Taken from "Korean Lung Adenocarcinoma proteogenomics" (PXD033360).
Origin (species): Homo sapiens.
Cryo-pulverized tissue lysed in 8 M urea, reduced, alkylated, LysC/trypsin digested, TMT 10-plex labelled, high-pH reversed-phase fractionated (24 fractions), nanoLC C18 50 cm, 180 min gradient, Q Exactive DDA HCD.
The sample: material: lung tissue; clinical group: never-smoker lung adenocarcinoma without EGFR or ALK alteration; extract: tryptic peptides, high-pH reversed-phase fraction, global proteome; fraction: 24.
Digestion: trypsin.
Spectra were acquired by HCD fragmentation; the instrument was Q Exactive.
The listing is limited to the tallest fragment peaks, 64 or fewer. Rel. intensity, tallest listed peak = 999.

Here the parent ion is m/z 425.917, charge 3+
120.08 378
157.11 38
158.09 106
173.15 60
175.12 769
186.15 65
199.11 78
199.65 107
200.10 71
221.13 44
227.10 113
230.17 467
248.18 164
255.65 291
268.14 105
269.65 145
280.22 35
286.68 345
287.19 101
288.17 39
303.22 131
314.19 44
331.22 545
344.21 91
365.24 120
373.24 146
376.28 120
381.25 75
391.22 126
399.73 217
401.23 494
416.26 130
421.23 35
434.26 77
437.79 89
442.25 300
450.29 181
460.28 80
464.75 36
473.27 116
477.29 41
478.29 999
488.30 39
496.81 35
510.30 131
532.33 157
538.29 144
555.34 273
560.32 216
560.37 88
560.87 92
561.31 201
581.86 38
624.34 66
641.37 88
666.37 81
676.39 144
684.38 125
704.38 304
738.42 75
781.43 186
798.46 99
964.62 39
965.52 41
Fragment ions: 175.12 (y1); 286.68 (y4 2+); 798.46 (y6); 399.73 (y6 2+); 473.27 (y7 2+); 331.22 (b1); 478.29 (b2); 704.38 (b4); 157.11 (y1-H2O); 158.09 (y1-NH3); 314.19 (y2-NH3); 442.25 (y3-NH3); 555.34 (y4-NH3); 684.38 (y5-NH3); 781.43 (y6-NH3); 391.22 (y6-NH3 2+); 464.75 (y7-NH3 2+); 460.28 (b2-H2O); 303.22 (a1); 450.29 (a2); 676.39 (a4); 199.11 (int. PE-CO); 227.10 (int. PE); 624.34 (int. PEIQR); 120.08 (imm F); 230.17 (intact tag)
Best candidate: [TMT6plex]-TFPEIQRR (98%)
Mods: a TMT 6/10/11-plex tag on the N-terminus | Formula: C54[13C]4H95N16[15N]O15 | Matched intensity: 60% | Bonds covered: 4 of 7